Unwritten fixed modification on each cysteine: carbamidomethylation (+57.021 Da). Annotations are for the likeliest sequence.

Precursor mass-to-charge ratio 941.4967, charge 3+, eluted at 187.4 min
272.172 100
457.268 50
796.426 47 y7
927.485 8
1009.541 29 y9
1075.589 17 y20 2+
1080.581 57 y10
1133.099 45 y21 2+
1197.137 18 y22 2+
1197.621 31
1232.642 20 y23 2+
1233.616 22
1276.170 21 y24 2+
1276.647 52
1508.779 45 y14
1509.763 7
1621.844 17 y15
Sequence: TGLSAQDTNLTVISNNLANVSTTGFKR (0.90)
Mods: none
Molecular formula: C119H200N36O43
Calculated monoisotopic mass: 2821.4570 Da
Mass error: +4.0 ppm
Share of listed intensity explained: 54%
Bond coverage: 10 of 26
From protein: Flagellar basal-body rod protein FlgG (flgG, Q88ER8)
Precursor neutral mass: 2821.468 Da

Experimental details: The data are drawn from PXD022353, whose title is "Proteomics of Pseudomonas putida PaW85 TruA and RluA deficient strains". The origin of the sample is Pseudomonas putida KT2440. Sample conditions: strain: PaW85 (KT2440 isogenic); material: whole cells; genotype: wild type; medium: M9 glucose + casamino acids; time: mid-log phase. The digest was prepared with trypsin. Data acquired on LTQ Orbitrap XL.